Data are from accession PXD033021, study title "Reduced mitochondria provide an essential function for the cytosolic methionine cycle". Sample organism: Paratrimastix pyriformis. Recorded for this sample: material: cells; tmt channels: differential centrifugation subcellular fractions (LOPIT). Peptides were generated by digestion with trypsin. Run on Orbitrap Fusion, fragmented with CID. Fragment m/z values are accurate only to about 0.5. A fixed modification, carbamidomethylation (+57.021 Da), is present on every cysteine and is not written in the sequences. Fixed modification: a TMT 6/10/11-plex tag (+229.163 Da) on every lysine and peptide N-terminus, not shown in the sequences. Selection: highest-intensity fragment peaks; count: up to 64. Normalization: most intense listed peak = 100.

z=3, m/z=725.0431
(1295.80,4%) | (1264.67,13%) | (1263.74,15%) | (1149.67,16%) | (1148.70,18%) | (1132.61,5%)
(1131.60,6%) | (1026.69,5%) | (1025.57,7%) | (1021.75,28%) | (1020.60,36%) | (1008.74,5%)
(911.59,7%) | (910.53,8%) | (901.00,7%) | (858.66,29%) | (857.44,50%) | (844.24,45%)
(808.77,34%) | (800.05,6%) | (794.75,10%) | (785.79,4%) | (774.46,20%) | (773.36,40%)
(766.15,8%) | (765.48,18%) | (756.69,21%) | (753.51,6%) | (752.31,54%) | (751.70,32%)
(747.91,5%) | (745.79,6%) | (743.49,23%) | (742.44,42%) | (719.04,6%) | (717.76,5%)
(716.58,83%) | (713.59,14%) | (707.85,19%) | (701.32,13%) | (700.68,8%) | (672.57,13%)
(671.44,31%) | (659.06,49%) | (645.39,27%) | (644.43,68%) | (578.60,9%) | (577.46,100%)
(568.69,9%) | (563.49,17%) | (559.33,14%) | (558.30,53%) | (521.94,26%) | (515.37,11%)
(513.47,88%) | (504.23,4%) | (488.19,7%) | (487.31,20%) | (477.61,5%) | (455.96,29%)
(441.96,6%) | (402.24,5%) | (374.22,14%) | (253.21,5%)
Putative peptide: TALEEHDQYDAIALAQR
Assignment confidence: 99%
PTMs: only the fixed ones; Molecular formula: C91[13C]4H150N25[15N]O32; Theoretical neutral mass: 2172.1014 Da; Explained intensity: 79%; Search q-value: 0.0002; From protein: Clathrin heavy chain (PAPYR_10260, A0ABQ8U846); Protein positions: 1494-1510; Organism: Paratrimastix pyriformis; Neutral mass: 2172.107 Da
Peak assignments:
  374.22 y3
  402.24 b2
  455.96 b6++
  487.31 y4
  488.19 y4 isotope
  513.47 b7++
  515.37 b3
  558.30 y5
  559.33 y5 isotope
  577.46 b8++
  644.43 b4
  645.39 b4 isotope
  659.06 b9++
  671.44 y6
  672.57 y6 isotope
  701.32 y12++
  716.58 b10++
  719.04 prec-H2O+++
  742.44 y7
  743.49 y7 isotope
  752.31 b11++
  765.48 y13++
  773.36 b5
  774.46 b5 isotope
  808.77 b12++
  844.24 b13++
  857.44 y8
  910.53 b6
  1020.60 y9
  1021.75 y9 isotope
  1025.57 b7
  1026.69 b7 isotope
  1131.60 y10-NH3
  1132.61 y10-NH3 isotope
  1148.70 y10
  1263.74 y11
  1264.67 y11 isotope